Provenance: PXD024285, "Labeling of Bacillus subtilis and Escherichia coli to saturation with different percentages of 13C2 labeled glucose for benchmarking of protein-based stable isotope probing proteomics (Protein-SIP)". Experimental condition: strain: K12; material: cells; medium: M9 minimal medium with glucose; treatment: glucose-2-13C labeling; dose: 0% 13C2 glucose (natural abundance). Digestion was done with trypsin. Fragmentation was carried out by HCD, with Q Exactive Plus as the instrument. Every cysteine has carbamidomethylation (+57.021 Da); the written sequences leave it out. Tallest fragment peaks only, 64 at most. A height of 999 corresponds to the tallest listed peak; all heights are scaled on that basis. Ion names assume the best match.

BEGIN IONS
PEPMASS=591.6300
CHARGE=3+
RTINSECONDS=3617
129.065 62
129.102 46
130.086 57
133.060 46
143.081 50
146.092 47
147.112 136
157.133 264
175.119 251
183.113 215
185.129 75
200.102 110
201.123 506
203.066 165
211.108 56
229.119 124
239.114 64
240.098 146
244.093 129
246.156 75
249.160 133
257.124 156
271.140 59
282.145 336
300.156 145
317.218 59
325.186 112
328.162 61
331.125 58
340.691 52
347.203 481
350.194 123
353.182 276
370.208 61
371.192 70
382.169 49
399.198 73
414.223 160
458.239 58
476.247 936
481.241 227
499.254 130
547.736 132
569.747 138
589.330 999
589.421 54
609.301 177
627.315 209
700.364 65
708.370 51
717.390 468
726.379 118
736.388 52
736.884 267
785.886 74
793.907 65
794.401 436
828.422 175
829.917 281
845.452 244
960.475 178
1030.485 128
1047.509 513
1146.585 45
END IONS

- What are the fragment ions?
    175.119 y1
  246.156 y2
  347.203 y3
  476.247 y4
  589.330 y5
  717.390 y6
  845.452 y7
  960.475 y8
  1047.509 y9
  1146.585 y10
  229.119 b2
  300.156 b3
  371.192 b4
  499.254 b5
  627.315 b6
  726.379 b7
  458.239 y4-18
  700.364 y6-17
  350.194 y6-18(2+)
  828.422 y7-17
  414.223 y7-18(2+)
  1030.485 y9-17
  211.108 b2-18
  282.145 b3-18
  353.182 b4-18
  481.241 b5-18
  609.301 b6-18
  708.370 b7-18
  201.123 a2
  143.081 internal AA
  200.102 internal AQ
  203.066 internal SD
  244.093 internal DQ
  257.124 internal QQ
  271.140 internal AAQ
  328.162 internal AQQ
  331.125 internal SDQ
  370.208 internal QQL
  399.198 internal AAQQ

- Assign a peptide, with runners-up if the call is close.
  EVAAQQVSDQQLETAR (confidence 0.99)

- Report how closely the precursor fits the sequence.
  With a calculated m/z of 591.6306, the error comes to -1.1 ppm.